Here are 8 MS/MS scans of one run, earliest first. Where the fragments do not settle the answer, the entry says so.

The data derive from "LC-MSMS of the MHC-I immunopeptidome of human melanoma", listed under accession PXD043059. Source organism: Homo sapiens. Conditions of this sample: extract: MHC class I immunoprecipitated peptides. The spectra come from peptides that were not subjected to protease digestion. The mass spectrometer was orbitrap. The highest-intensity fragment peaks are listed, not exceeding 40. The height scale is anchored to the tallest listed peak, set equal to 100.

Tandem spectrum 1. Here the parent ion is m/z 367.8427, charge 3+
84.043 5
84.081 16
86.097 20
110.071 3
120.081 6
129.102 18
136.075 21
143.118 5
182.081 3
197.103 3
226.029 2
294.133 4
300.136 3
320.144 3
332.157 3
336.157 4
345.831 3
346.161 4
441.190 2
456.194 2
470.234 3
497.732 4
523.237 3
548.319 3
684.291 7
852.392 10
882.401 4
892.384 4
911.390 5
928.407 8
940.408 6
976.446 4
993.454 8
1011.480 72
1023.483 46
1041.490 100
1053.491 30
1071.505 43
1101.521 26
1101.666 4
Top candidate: none found

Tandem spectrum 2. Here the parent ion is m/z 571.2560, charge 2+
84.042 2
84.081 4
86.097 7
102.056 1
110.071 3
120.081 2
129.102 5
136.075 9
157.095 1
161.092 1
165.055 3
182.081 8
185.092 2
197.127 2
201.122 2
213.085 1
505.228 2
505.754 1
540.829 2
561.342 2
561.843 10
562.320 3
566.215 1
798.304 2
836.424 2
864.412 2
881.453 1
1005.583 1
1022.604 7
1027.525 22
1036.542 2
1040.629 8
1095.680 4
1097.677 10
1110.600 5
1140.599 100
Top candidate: unassigned

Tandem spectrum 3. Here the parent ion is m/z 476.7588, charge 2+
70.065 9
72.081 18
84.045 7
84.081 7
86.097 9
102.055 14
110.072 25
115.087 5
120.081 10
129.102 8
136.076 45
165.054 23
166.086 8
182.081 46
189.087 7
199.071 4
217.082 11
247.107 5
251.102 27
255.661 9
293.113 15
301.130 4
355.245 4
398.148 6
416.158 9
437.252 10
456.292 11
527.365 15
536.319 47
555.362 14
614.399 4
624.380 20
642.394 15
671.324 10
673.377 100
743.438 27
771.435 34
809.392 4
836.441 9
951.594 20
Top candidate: RVVTVSEY (prob. 0.85) or something unlisted (prob. 0.15)
Calculated monoisotopic mass: 951.5025 Da | Precursor mass error: +0.5 ppm | Residues the ladder does not order: R1-V3
Labelled peaks:
- Imm-V, 72.081
- Imm-E-H2O, 84.045
- Imm-E, 102.055
- Imm-Y, 136.076
- y(1), 182.081
- y(2)-H2O, 293.113
- b(3), 355.245
- b(4), 456.292
- a(5), 527.365
- b(5), 555.362
- a(6), 614.399
- b(6)-H2O, 624.380
- b(6), 642.394
- a(7), 743.438
- b(7), 771.435

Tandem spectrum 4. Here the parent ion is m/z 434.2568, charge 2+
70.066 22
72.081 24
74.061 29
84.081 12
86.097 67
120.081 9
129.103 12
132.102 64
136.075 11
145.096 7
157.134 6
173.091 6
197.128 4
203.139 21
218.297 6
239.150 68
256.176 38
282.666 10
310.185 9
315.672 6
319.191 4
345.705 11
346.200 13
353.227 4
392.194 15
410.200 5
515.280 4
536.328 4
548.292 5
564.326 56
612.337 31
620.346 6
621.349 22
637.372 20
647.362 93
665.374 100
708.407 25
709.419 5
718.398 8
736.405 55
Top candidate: VRPPNTAL (prob. 0.85) or something unlisted (prob. 0.15)
Calculated monoisotopic mass: 866.4974 Da | Precursor mass error: +1.9 ppm | Residues the ladder does not order: V1-R2, P4-N5
Labelled peaks:
- Imm-P, 70.066
- Imm-V, 72.081
- Imm-T, 74.061
- Imm-L/I, 86.097
- y(1), 132.102
- internal TA-CO, 145.096
- internal TA, 173.091
- y(2), 203.139
- b(2)-NH3, 239.150
- b(2), 256.176
- b(5)++, 282.666
- b(3), 353.227
- internal PPNT, 410.200
- y(5), 515.280
- a(5), 536.328
- b(5), 564.326
- y(6), 612.337
- b(6)-H2O, 647.362
- b(6), 665.374
- b(7)-H2O, 718.398
- b(7), 736.405

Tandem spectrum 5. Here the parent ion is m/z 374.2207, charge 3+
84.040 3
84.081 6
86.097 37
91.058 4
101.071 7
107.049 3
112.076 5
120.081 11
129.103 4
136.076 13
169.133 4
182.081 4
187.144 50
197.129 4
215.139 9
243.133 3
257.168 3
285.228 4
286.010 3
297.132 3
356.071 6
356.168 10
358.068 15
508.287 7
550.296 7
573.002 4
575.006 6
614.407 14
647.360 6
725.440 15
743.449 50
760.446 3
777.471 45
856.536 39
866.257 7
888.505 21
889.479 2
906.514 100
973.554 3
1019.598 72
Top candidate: TLELRGLRY (prob. 0.98)
Calculated monoisotopic mass: 1119.6400 Da | Precursor mass error: +0.2 ppm | Residues the ladder does not order: L4-R5, G6-R8
Labelled peaks:
- Imm-L/I, 86.097
- Imm-Y, 136.076
- y(1), 182.081
- a(2), 187.144
- b(2)-H2O, 197.129
- b(2), 215.139
- internal LE, 243.133
- y(4), 508.287
- y(5)-NH3, 647.360
- y(6)-NH3, 760.446
- y(6), 777.471
- y(7)-H2O, 888.505
- y(7)-NH3, 889.479
- y(7), 906.514
- y(8), 1019.598

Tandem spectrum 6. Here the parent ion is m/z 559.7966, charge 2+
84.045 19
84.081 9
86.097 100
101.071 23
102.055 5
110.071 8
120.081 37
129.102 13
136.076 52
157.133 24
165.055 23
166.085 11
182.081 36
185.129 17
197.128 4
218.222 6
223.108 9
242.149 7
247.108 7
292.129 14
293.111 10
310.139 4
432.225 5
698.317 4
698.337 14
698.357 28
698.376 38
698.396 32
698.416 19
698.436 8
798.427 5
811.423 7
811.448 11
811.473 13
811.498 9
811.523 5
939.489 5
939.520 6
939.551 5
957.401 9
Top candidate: ALASGSSIHLY (prob. 0.30) or something unlisted (prob. 0.70)
Labelled peaks:
- Imm-L/I, 86.097
- Imm-H, 110.071
- Imm-Y, 136.076
- a(2), 157.133
- y(1), 182.081
- b(2), 185.129
- y(3), 432.225

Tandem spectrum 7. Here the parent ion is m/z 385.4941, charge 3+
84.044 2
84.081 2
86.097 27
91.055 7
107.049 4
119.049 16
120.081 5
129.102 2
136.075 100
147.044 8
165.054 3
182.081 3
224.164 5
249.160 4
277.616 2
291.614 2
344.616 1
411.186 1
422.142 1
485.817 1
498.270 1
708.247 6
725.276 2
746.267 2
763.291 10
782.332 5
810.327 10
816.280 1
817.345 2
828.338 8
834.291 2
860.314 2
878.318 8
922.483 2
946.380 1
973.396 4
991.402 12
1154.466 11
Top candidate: unknown

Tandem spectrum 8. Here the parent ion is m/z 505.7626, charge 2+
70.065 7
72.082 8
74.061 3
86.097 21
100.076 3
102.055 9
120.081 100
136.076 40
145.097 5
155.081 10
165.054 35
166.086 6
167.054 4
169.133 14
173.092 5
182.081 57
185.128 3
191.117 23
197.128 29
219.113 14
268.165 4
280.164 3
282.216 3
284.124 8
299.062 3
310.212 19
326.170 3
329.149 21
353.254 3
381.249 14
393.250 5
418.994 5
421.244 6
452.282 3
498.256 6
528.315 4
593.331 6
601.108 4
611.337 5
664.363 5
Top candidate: ATEPVIAFY (prob. 0.90)
Calculated monoisotopic mass: 1009.5120 Da | Precursor mass error: -1.4 ppm | Residues the ladder does not order: A1-T2, E3-V5
Labelled peaks:
- Imm-P, 70.065
- Imm-V, 72.082
- Imm-T, 74.061
- Imm-L/I, 86.097
- Imm-E, 102.055
- Imm-F, 120.081
- Imm-Y, 136.076
- a(2), 145.097
- b(2)-H2O, 155.081
- internal PV-CO, 169.133
- b(2), 173.092
- y(1), 182.081
- internal IA, 185.128
- internal AF-CO, 191.117
- internal PV, 197.128
- internal AF, 219.113
- b(3)-H2O, 284.124
- internal PVI, 310.212
- internal EPV, 326.170
- y(2), 329.149
- internal PVIA, 381.249
- b(5), 498.256
- internal PVIAF, 528.315
- b(6)-H2O, 593.331
- b(6), 611.337
- b(7)-H2O, 664.363